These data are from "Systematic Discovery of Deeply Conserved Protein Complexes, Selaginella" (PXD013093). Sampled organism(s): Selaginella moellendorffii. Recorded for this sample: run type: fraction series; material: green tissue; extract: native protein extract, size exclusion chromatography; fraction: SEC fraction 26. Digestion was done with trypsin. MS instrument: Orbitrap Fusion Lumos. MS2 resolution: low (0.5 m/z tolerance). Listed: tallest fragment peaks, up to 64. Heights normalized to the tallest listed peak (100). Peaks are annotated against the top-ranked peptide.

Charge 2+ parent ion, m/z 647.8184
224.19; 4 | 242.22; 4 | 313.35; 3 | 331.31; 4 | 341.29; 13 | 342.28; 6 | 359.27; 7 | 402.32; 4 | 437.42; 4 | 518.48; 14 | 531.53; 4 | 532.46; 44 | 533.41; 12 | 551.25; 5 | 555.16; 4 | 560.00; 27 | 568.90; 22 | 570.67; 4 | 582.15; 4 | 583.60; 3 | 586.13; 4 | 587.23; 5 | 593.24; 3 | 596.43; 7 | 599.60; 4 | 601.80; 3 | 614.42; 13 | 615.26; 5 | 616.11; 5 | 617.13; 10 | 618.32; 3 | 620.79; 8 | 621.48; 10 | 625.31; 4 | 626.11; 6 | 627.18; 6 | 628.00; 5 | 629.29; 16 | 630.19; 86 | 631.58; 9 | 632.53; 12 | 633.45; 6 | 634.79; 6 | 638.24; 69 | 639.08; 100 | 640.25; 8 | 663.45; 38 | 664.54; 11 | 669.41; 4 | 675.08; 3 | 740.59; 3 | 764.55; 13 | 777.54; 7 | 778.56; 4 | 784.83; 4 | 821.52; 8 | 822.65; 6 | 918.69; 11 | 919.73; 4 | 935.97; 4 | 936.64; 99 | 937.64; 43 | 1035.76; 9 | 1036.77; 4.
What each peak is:
y(3) +YVR: 437.42
y(5) +PE: 663.45
y(6) +T: 764.55
y(7) +G: 821.52
y(8) +N[Deamidated]: 936.64
y(9) +V: 1035.76
y(9)^2: 518.48
y(10)^2 +T: 568.90
b(4): 359.27
b(6) +N[Deamidated]G: 531.53
b(7) +T: 632.53
y(8)-H2O: 918.69
y(10)-H2O^2: 560.00
b(3)-H2O: 242.22
b(4)-H2O: 341.29
b(7)-H2O: 614.42
a(4): 331.31
precursor-H2O^2: 639.08
b(7) iso1: 633.45
y(5) iso1: 664.54
y(8)-H2O iso1: 919.73
y(8) iso1: 937.64
y(9) iso1: 1036.77
First choice: GTTVN[Deamidated]GTPEYVR
Confidence in the match: secure
Mods: deamidation on N5
Chemical formula: C55H87N15O21
Theoretical neutral mass: 1293.6201 Da
Precursor error: +1.7 ppm